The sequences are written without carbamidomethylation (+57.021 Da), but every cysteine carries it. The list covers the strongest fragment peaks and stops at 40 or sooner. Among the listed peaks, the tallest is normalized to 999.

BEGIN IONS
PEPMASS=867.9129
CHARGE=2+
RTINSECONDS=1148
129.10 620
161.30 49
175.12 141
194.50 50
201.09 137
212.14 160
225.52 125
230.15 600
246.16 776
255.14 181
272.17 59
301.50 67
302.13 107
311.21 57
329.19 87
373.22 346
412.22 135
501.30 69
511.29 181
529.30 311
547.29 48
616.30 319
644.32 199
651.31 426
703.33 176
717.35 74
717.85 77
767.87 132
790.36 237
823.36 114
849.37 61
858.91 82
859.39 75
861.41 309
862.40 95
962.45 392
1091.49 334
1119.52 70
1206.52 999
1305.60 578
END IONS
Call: AETKVDETASSPASDAR
Estimated confidence: 99%
Mods: none
Formula: C69H115N21O31
Theoretical neutral mass: 1733.8068 Da
Intensity explained: 74%
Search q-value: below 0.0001
Stretches of unproven order: A1-E2, P12-D15
Labelled peaks: 1206.52 -> y12, 246.16 -> y2, 230.15 -> int. TK, 1305.60 -> y13, 962.45 -> y10, 1091.49 -> y11, 616.30 -> y6, 529.30 -> b5, 861.41 -> y9, 790.36 -> y8, 644.32 -> b6, 511.29 -> b5-18, 703.33 -> y7, 212.14 -> int. TK-18, 175.12 -> y1, 201.09 -> b2, 412.22 -> b4-18, 767.87 -> y15^2, 302.13 -> b3, 858.91 -> precursor-18^2, 717.85 -> y14^2 M+1, 859.39 -> precursor-17^2, 717.35 -> y14^2, 1119.52 -> b11, 501.30 -> a5

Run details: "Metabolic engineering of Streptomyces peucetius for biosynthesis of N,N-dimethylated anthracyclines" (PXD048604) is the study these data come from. Origin (species): Streptomyces peucetius subsp. caesius. The proteins had been digested by trypsin. Which instrument and fragmentation? Q Exactive HF and HCD.